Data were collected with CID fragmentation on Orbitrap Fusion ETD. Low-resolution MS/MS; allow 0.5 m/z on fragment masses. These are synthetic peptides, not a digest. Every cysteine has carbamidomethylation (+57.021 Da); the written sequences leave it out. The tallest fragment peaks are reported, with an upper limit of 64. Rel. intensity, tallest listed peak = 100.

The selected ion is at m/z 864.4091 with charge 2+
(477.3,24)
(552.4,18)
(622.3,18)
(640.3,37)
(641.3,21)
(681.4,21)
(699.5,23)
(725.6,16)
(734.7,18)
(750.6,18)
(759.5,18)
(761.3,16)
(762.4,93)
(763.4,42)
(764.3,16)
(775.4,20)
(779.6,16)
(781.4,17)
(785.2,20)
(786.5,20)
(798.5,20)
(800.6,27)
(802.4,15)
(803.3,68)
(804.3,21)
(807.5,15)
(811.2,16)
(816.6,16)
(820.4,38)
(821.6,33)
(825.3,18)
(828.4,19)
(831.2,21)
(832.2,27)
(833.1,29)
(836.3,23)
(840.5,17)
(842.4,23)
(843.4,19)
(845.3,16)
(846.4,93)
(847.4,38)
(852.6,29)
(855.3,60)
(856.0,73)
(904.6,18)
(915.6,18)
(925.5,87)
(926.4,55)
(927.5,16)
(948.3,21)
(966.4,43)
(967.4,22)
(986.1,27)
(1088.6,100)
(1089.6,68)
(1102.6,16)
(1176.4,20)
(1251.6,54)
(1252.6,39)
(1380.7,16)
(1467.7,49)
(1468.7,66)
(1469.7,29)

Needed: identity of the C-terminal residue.
K = lysine.

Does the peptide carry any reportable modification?
No, nothing to report.

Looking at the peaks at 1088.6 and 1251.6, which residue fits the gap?
Taking the difference yields 163.0, in agreement with tyrosine (Y), residue mass 163.1.

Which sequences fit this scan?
{"PYSEYYYPIYEIK": "fairly high"}

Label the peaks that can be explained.
477.3 b4, 552.4 y4, 622.3 b5-H2O, 640.3 b5, 762.4 y6, 763.4 y6 M+1, 785.2 b6-H2O, 803.3 b6, 804.3 b6 M+1, 855.3 p-H2O(2+), 925.5 y7, 926.4 y7 M+1, 948.3 b7-H2O, 966.4 b7, 967.4 b7 M+1, 1088.6 y8, 1089.6 y8 M+1, 1251.6 y9, 1252.6 y9 M+1, 1380.7 y10, 1467.7 y11, 1468.7 b11, 1469.7 b11 M+1